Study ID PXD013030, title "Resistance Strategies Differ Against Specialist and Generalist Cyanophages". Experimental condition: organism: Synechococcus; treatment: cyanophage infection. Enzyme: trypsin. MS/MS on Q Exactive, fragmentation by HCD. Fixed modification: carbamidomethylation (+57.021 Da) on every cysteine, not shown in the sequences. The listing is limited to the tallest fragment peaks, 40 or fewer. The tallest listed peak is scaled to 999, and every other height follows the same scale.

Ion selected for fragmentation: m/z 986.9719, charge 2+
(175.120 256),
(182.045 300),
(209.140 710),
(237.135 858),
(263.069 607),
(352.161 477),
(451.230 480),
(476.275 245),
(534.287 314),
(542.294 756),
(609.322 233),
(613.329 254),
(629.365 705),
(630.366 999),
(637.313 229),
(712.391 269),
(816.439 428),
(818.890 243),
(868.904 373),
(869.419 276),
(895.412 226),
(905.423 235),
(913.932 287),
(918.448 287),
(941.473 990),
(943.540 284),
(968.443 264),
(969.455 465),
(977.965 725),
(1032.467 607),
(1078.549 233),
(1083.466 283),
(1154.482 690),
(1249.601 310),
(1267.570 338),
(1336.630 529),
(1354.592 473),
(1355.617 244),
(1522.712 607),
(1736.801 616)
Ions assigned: 534.287 y5, 941.473 y8, 1078.549 y9, 1249.601 y11, 1336.630 y12, 1522.712 y13, 1736.801 y15, 868.904 y15^2+, 918.448 y16^2+, 237.135 b2, 352.161 b3, 451.230 b4, 637.313 b5, 895.412 b8, 1032.467 b9, 913.932 b16^2+, 209.140 a2, 977.965 prec-18^2+
First choice: HVDVWSGNHPFYTGTQK
Posterior probability: 99%
Modifications: none
Monoisotopic mass: 1971.9228 Da
Error: +3.3 ppm
Backbone bonds with an ion: 10 of 16
Neutral mass: 1971.929 Da
Residues the ladder does not order: G7-N8, P10-Y12, T13-Q16